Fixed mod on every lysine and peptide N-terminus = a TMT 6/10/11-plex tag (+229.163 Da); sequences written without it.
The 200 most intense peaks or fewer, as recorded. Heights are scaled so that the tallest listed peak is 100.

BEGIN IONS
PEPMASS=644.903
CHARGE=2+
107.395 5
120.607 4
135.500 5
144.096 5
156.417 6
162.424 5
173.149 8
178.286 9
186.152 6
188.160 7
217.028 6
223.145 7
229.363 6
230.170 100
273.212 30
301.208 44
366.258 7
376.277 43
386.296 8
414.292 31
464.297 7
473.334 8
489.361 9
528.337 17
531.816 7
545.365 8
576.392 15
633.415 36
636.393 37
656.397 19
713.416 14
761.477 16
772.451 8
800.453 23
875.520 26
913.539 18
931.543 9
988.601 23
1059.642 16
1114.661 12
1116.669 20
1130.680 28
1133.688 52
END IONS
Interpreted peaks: 230.17 tag ion | 273.21 a1 | 301.21 b1 | 376.28 y1 | 386.30 a2 | 414.29 b2 | 489.36 y2 | 528.34 b3 | 576.39 y3 | 633.42 y4 | 636.39 parent-17^2 | 656.40 b4 | 713.42 b5 | 761.48 y5 | 772.45 a6 | 800.45 b6 | 875.52 y6 | 913.54 b7 | 988.60 y7
Call: ALNQGSLK (0.99)
PTMs: only the fixed ones; Intensity explained: 67%; Bonds covered: 7 of 7; Neutral mass: 1287.791 Da

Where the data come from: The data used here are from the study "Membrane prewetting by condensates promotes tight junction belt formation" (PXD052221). Organism: Canis lupus familiaris. The sample: strain: MDCK-II. Digestion protease: trypsin. Mass spectrometer: Orbitrap Fusion Lumos.